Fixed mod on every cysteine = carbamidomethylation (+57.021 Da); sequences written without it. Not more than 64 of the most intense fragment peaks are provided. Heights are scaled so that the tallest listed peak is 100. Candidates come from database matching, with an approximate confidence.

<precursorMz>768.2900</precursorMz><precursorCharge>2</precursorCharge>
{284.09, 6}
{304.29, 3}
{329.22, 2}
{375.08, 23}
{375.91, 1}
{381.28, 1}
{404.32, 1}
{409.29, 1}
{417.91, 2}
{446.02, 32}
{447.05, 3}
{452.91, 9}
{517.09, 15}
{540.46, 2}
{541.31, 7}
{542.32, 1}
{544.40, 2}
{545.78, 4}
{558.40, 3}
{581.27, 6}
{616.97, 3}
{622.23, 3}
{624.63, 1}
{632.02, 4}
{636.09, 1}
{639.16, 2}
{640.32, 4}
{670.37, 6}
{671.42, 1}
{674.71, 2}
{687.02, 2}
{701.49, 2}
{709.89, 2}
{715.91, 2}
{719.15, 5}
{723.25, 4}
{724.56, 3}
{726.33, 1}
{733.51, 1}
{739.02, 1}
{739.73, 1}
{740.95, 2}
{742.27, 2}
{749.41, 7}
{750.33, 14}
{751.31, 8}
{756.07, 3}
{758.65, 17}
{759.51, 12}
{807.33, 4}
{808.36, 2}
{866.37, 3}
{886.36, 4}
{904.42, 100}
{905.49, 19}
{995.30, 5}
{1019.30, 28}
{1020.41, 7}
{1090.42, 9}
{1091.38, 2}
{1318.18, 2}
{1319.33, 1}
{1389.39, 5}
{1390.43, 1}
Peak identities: [(375.08, "b(3)"), (375.91, "b(3) isotope"), (446.02, "b(4)"), (447.05, "b(4) isotope"), (452.91, "y(7)++"), (517.09, "b(5)"), (541.31, "y(4)"), (542.32, "y(4) isotope"), (545.78, "y(9)++"), (581.27, "y(10)++"), (616.97, "y(11)++"), (632.02, "b(6)"), (670.37, "y(5)"), (671.42, "y(5) isotope"), (807.33, "y(6)"), (808.36, "y(6) isotope"), (866.37, "b(8)"), (886.36, "y(7)-H2O"), (904.42, "y(7)"), (905.49, "y(7) isotope"), (995.30, "b(9)"), (1019.30, "y(8)"), (1020.41, "y(8) isotope"), (1090.42, "y(9)"), (1091.38, "y(9) isotope"), (1389.39, "b(12)"), (1390.43, "b(12) isotope")]
Candidate: (-17.03)-CCAAADPHECYAK
Posterior probability: 99%
Share of listed intensity explained: 70% | Bond coverage: 9 of 12 | Protein match: Albumin (ALB, P02768) | Residues the ladder does not order: C1-C2, C10-A12

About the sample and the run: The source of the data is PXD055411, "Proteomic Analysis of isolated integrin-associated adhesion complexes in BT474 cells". Sample source (organism): Homo sapiens. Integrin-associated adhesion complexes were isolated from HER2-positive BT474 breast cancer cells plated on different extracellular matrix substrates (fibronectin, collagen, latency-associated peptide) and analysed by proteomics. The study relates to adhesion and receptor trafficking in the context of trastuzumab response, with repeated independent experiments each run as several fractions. Spectra were acquired on LTQ FT. Fragment m/z values are accurate only to about 0.5.